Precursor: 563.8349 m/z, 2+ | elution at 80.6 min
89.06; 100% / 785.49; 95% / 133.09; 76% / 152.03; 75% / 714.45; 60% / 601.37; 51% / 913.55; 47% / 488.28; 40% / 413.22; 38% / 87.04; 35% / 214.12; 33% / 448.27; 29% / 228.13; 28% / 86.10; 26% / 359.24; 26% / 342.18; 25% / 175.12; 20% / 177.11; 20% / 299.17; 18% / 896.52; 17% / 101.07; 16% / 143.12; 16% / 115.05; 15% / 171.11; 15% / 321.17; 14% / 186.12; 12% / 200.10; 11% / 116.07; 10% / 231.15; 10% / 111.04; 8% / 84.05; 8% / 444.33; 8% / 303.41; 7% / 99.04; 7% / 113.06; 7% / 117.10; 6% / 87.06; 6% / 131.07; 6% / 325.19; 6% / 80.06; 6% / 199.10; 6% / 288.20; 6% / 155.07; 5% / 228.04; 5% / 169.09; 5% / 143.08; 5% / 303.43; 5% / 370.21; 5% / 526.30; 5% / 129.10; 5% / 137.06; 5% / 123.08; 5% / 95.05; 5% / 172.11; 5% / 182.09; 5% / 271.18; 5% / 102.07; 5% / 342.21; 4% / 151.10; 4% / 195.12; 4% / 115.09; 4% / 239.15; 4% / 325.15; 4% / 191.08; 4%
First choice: [+43.0058]-AVQALIEALR
Chance of being right: 0.90
PTMs: carbamylation on the N-terminus; Chemical formula: C49H87N15O15; Intensity explained: 56%; Bonds covered: 9 of 9; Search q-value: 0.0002; Source protein: HEAT repeat domain-containing protein (NITINOP_0141, A0A0S4KP37); Protein's organism: Candidatus Nitrospira; Neutral mass: 1125.655 Da; Order not fixed by the main ion series: none
Assigned peaks:
84.05	imm(E-H2O)
86.10	imm(L/I)
87.06	a1
101.07	imm(Q)
115.05	b1
172.11	int(QA-CO)
175.12	y1
186.12	a2
200.10	int(QA)
214.12	b2
228.13	int(VQ)
271.18	y2-NH3
288.20	y2
299.17	int(VQA)
325.15	b3-NH3
342.18	b3
342.21	y3-NH3
359.24	y3
413.22	b4
448.27	y8-H2O²⁺
488.28	y4
526.30	b5
601.37	y5
714.45	y6
785.49	y7
896.52	y8-NH3
913.55	y8

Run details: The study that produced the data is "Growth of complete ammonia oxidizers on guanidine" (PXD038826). Sample species: Candidatus Nitrospira inopinata. Enzyme used for proteolysis: trypsin. The spectra come from Q Exactive HF, and fragmentation was by HCD.